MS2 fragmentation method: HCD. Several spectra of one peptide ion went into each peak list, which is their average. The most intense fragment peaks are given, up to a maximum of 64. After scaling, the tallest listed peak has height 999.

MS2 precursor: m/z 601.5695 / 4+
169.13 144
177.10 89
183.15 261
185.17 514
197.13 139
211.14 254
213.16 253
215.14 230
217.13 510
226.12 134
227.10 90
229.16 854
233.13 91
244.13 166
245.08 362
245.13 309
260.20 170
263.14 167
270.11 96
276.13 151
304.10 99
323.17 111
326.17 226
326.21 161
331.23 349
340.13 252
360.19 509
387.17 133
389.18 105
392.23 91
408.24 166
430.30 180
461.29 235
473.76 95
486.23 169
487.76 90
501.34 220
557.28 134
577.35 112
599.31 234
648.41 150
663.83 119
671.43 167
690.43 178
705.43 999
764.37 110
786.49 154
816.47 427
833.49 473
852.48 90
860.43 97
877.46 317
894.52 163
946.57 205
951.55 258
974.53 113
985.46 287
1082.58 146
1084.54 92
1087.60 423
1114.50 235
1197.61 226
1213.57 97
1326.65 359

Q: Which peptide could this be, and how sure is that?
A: {"IVGIHGIGFGMDEMLQGFAVALK": "very strong, 99%"}

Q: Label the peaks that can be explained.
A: 260.20 = y2; 331.23 = y3; 430.30 = y4; 501.34 = y5; 648.41 = y6; 705.43 = y7; 833.49 = y8; 946.57 = y9; 213.16 = b2; 577.35 = b6; 690.43 = b7; 894.52 = b9; 951.55 = b10; 1082.58 = b11; 1197.61 = b12; 599.31 = b12(2+); 1326.65 = b13; 663.83 = b13(2+); 816.47 = y8-17; 185.17 = a2; 276.13 = internal GFA; 304.10 = internal GMD